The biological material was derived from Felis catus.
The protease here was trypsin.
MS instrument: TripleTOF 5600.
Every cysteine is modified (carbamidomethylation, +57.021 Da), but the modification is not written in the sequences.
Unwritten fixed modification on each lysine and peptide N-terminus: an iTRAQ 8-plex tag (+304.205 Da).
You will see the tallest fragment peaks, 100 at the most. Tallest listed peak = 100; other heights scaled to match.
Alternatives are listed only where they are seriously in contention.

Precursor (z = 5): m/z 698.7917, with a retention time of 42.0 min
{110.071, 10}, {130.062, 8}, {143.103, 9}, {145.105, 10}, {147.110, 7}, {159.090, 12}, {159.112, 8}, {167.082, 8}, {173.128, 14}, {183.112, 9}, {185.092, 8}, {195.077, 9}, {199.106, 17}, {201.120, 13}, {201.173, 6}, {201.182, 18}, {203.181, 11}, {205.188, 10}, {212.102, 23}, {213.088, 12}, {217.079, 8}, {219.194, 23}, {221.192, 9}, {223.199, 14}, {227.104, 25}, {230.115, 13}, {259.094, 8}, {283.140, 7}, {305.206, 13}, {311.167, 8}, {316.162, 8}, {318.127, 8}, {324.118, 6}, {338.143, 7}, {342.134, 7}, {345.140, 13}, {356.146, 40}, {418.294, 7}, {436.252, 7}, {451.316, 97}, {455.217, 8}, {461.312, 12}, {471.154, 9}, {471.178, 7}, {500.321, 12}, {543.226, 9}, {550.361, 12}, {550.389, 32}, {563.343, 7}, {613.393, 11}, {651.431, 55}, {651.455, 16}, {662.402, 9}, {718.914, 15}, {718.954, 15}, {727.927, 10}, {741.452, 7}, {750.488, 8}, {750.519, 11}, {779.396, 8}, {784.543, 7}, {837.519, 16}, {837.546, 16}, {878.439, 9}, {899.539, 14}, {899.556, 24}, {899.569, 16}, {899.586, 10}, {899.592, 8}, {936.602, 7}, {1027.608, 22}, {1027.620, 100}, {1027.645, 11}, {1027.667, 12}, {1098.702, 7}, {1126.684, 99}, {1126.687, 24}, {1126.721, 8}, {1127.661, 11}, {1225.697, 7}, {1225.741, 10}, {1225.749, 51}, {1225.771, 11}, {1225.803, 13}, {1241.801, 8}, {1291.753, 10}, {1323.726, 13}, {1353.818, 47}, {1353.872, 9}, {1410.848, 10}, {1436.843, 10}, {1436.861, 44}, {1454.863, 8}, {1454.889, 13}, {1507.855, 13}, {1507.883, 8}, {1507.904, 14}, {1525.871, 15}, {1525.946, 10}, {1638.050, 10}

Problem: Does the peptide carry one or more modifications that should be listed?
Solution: No, there is none to report.

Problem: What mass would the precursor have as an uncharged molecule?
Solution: The m/z less the proton mass (1.00728), all multiplied by 5, is 3488.922 Da.

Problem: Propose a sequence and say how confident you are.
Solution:
* RPLIDQVVQTALSETQDPEEVSVTVK (0.99)

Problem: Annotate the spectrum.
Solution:
internal SET 318.13
internal TQD 345.14
internal PEE 356.15
y1 451.32
b1 461.31
y2 550.39
b8²⁺ 613.39
y3 651.43
b10²⁺ 727.93
y4 750.49
b4 784.54
y5 837.55
b5 899.56
y6 936.60
b6 1027.62
b7 1126.69
b8 1225.75
y9 1291.75
b9 1353.82
b10-H2O 1436.86
b10 1454.86
b11-H2O 1507.88
b11 1525.87

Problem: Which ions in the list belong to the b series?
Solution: b1, b4, b5, b6, b7, b8, b9, b10 and b11.

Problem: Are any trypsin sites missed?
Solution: None.

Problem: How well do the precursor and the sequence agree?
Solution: The deviation from the calculated m/z of 698.7910 is +1.0 ppm.